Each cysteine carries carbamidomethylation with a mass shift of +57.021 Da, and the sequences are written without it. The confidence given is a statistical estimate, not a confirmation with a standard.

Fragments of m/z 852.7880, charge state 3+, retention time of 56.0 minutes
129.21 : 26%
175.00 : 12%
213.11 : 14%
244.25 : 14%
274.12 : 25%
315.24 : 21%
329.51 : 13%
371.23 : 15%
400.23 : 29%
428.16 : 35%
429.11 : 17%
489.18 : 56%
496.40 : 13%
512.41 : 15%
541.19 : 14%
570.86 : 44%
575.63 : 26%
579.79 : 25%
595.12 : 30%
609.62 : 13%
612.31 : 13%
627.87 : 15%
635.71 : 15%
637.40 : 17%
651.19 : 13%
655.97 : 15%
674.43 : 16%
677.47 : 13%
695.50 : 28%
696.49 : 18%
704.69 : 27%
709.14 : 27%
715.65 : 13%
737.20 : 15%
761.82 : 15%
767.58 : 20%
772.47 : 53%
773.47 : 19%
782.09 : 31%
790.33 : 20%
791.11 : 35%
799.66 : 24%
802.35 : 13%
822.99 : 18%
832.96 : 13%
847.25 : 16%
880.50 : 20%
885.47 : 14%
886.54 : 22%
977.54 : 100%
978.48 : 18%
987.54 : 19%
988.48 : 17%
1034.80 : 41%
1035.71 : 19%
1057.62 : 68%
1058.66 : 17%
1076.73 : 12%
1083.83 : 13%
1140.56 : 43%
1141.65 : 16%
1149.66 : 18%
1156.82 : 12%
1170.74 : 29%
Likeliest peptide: KLVKPELLNNPGIYPDETTMQR
How sure: good, 90%
Chemical formula: C113H186N30O35S
Explained intensity: 35%
Cleavages seen: 9 of 21
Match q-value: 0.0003
Annotated peaks: {"175.00": "y1", "489.18": "y8++", "570.86": "y9++", "575.63": "b10++", "655.97": "y11++", "677.47": "b6-H2O", "695.50": "b6", "704.69": "y12++", "709.14": "b13++", "761.82": "y13++", "772.47": "y20+++", "880.50": "y7", "977.54": "y8", "978.48": "y8 M+1", "1140.56": "y9", "1141.65": "y9 M+1"}

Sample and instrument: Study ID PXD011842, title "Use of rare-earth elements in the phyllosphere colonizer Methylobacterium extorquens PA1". Sample from Methylorubrum extorquens PA1. Sample conditions: strain: PA1; material: bacterial cells. The proteins were cleaved with trypsin. Run on Orbitrap Fusion, fragmented with HCD. Fragment masses are of low resolution, good to about 0.5 m/z.